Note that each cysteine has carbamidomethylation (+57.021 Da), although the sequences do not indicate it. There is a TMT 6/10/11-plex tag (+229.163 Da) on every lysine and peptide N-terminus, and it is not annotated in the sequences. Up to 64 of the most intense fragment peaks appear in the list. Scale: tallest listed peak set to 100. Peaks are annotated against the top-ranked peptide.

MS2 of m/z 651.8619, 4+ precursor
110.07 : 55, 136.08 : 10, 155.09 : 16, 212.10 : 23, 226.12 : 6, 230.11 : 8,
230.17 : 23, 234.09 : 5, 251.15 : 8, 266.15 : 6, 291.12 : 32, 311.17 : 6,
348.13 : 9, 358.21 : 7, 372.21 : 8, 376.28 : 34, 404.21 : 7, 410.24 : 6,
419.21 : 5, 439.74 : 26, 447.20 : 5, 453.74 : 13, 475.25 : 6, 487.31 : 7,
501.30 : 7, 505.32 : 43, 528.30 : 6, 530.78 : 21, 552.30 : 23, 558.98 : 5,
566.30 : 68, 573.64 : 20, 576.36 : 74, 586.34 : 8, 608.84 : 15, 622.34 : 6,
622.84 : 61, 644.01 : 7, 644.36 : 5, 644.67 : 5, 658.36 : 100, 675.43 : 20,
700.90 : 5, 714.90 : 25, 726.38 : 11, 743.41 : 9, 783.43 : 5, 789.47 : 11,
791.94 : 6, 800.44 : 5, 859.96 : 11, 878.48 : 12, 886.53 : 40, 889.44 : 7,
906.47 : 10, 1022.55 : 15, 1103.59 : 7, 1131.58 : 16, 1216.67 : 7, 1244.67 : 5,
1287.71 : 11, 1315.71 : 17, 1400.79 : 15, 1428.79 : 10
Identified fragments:
mz,ion
376.28,y1+
505.32,y2+
576.36,y3+
675.43,y4+
789.47,y5+
886.53,y6+
501.30,b2+
251.15,b2++
743.41,b4+
372.21,b4++
906.47,b5+
453.74,b5++
530.78,b7++
1131.58,b8+
566.30,b8++
1244.67,b9+
622.84,b9++
1315.71,b10+
658.36,b10++
1428.79,b11+
714.90,b11++
783.43,b12++
859.96,b13++
573.64,b13+++
644.01,b15+++
487.31,y2-H2O+
1022.55,y7-NH3+
726.38,b4-NH3+
889.44,b5-NH3+
878.48,a5+
1103.59,a8+
1216.67,a9+
1287.71,a10+
1400.79,a11+
212.10,internal PN
226.12,internal PGA
291.12,internal HH[Oxidation]
311.17,internal PNV
404.21,internal IHH[Oxidation]
410.24,internal PGAIA
475.25,internal AIHH[Oxidation]
110.07,immonium H
136.08,immonium Y
230.17,intact tag
Possible sequences:
- RDQNYPGAIAIHH[Oxidation]PNVAEK (confidence 0.85)
- RDQNYPGAIAIH[Oxidation]HPNVAEK (confidence 0.05)
Localization is not certain.
PTMs: oxidation on H13 | Molecular formula: C109[13C]8H184N32[15N]2O33 | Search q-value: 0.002 | Neutral mass: 2603.418 Da

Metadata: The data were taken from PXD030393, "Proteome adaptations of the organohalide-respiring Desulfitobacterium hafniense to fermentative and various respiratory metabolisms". The sample under study is from Desulfitobacterium hafniense DCB-2. Conditions of this sample: strain: DCB-2; material: cells; extract: OFF-Gel peptide fraction; fraction: 09. Digest: trypsin. Which instrument and fragmentation? Orbitrap Fusion Lumos and HCD.